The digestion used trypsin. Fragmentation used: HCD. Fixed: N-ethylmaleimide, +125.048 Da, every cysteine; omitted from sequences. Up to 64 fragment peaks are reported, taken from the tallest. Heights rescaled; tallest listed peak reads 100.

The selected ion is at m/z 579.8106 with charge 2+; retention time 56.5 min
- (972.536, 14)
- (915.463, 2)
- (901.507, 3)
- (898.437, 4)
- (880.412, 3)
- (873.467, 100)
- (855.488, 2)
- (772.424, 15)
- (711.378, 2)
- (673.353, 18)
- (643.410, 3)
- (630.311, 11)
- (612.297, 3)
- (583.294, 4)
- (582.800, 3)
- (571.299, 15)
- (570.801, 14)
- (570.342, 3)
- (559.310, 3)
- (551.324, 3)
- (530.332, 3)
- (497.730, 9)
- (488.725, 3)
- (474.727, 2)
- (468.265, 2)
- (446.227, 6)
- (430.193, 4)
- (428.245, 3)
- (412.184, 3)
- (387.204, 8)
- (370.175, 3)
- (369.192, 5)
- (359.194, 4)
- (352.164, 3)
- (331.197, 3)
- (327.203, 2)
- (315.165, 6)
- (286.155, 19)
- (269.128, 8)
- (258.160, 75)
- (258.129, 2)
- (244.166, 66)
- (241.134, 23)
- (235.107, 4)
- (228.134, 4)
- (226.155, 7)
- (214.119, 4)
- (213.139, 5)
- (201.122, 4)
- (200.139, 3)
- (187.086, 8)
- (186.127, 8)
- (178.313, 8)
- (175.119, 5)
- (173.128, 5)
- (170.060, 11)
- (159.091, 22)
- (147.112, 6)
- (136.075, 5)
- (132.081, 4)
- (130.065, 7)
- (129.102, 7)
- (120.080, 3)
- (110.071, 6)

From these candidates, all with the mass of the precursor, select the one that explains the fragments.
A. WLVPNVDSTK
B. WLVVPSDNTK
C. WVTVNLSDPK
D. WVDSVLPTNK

WVTVNLSDPK, labeled C. How many b and y ions does each candidate match? 2 for A, 2 for B, 12 for C and 4 for D.

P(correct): 0.99
Matched peaks: {"y8": 873.467, "a2": 258.160, "y2": 244.166, "imm W": 159.091, "b2": 286.155, "y6": 673.353, "precursor-NH3^2+": 571.299, "y7": 772.424, "y9": 972.536, "precursor-H2O^2+": 570.801, "b3": 387.204, "y2-H2O": 226.155, "y1-H2O": 129.102, "internal TVN": 315.165, "y1": 147.112, "y4": 446.227, "b3-H2O": 369.192, "internal VT-CO": 173.128, "internal NLSD": 430.193, "y3": 359.194, "internal VN": 214.119, "b8-NH3": 898.437, "internal NL": 228.134, "b5-NH3": 583.294, "internal VT": 201.122, "y5": 559.310, "internal NL-CO": 200.139, "internal VNL": 327.203, "b4-H2O": 468.265, "b8": 915.463}